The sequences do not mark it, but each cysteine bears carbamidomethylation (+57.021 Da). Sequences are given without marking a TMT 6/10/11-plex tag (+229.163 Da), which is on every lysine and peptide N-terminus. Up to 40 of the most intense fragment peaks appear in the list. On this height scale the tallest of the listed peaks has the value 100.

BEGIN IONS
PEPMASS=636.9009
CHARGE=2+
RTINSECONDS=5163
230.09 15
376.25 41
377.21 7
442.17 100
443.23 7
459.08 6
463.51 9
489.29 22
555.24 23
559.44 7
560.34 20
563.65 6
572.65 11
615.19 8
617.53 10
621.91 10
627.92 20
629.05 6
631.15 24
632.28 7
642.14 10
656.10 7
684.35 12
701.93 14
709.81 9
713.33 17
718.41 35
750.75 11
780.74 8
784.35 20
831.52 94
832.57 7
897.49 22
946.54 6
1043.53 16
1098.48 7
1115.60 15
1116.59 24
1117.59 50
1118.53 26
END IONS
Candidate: PDLSAALK [0.99]
Chemical formula: C52[13C]8H103N11[15N]2O16
Calculated mass: 1271.7855 Da
Precursor mass error: +1.4 ppm
Measured neutral mass: 1271.787 Da
Order taken from the database: S4-A5
Peaks accounted for: 376.25 (y1); 377.21 (y1 13C); 442.17 (b2); 443.23 (b2 13C); 489.29 (y2); 555.24 (b3); 560.34 (y3); 627.92 (prec-18(2+)); 713.33 (b5); 718.41 (y5); 784.35 (b6); 831.52 (y6); 832.57 (y6 13C); 897.49 (b7); 946.54 (y7)

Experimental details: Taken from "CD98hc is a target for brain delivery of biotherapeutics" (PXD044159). Biological source: Homo sapiens. Digestion of the proteins employed trypsin. Instrument and fragmentation method: Orbitrap Fusion, CID. Low-resolution MS/MS; allow 0.5 m/z on fragment masses.